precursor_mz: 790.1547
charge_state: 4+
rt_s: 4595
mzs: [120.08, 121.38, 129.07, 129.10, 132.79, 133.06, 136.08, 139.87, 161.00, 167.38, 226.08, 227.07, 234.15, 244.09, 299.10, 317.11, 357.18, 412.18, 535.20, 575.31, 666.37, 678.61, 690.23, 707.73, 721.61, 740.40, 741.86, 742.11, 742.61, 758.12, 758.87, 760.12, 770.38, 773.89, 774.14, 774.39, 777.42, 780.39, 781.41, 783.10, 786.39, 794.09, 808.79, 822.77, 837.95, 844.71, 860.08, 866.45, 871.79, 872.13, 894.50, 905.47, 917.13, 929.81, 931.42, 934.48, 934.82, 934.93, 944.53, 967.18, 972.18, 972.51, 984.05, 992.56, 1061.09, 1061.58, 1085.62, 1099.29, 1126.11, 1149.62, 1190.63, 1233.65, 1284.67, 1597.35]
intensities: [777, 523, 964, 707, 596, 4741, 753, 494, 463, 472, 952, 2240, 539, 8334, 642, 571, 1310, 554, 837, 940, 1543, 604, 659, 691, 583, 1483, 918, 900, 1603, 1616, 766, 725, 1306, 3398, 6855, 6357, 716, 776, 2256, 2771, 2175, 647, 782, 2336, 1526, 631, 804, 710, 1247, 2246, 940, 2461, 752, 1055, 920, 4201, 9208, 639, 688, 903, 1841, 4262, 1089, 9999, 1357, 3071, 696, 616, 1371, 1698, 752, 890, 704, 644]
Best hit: DQLSTFSEEHPVLLTEAPLNPRHNREK
Confidence: probable
Calculated monoisotopic mass: 3156.5952 Da | Precursor error: -1.7 ppm | Share of listed intensity explained: 49% | Protein: Beta-centractin (LOC113492327, A0A7E5VBD2) | Location: 97-123 | Species: Trichoplusia ni | Measured neutral mass: 3156.590 Da | Order taken from the database: D1-Q2, S7-E9, P11-V12, T15-E16, A17-K27
Peaks accounted for:
  666.37 y11²⁺
  781.41 y13²⁺
  837.95 y14²⁺
  894.50 y15²⁺
  992.56 y17²⁺
  1061.09 y18²⁺
  707.73 y18³⁺
  1233.65 y21²⁺
  822.77 y21³⁺
  871.79 y22³⁺
  905.47 y23³⁺
  934.48 y24³⁺
  972.18 y25³⁺
  244.09 b2
  357.18 b3
  129.10 y1-H2O
  984.05 y17-NH3²⁺
  226.08 b2-H2O
  227.07 b2-NH3
  120.08 imm(F)
  872.13 y22³⁺ iso1
  934.82 y24³⁺ iso1
  972.51 y25³⁺ iso1

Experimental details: In terms of species, the sample is from Trichoplusia ni. Complexes overexpressed in High Five cells, purified by HisTrap and size-exclusion chromatography; in-solution urea denaturation, DTT/IAA, digestion with trypsin, LysC or AspN (semi-specific N-terminal search); Orbitrap Exploris 480. Conditions of this sample: strain: High Five cells; material: purified recombinant human UBR4/KCMF1/CALM1 complex with copurified insect proteins; extract: HisTrap affinity and size-exclusion purification. Enzyme: trypsin. Acquisition details: instrument Orbitrap Exploris 480, fragmentation HCD.